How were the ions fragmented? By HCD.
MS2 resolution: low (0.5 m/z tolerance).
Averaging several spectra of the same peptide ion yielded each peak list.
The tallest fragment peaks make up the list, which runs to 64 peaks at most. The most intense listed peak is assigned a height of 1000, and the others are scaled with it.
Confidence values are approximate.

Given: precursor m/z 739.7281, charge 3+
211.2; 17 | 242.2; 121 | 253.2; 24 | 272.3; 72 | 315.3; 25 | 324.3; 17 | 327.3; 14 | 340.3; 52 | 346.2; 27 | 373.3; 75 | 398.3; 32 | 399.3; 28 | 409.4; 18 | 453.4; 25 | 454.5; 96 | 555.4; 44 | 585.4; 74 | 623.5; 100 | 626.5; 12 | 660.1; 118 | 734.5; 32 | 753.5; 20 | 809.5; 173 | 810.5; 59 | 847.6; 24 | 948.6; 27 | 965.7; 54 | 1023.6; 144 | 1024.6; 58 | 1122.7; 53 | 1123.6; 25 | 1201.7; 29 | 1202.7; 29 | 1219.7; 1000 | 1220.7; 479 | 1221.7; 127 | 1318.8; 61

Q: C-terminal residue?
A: R, arginine.

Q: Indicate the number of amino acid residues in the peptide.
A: 20 amino acid residues.

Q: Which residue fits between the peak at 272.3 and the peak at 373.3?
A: The observed gap, 101.0, agrees with the residue mass of threonine (T), 101.0.

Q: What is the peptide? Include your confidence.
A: ALLQEVNMVPVDVGEHLTPR
Confidence in the match: 99%

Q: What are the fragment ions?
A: 272.3 y2 | 373.3 y3 | 398.3 a4 | 555.4 b5 | 623.5 y5 | 660.1 y12^2+ | 734.5 y6-H2O | 809.5 y7 | 810.5 y7 13C | 1023.6 y9 | 1024.6 y9 13C | 1122.7 y10 | 1123.6 y10 13C | 1201.7 y11-H2O | 1202.7 y11-NH3 | 1219.7 y11 | 1220.7 y11 13C | 1318.8 y12

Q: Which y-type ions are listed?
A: y2, y3, y5, y7, y9, y10, y11 and y12.

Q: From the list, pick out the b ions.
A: b5.

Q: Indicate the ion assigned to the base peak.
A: What appears at m/z 1219.7 is y11, namely the last 11 residues (PVDVGEHLTPR), charge 1+.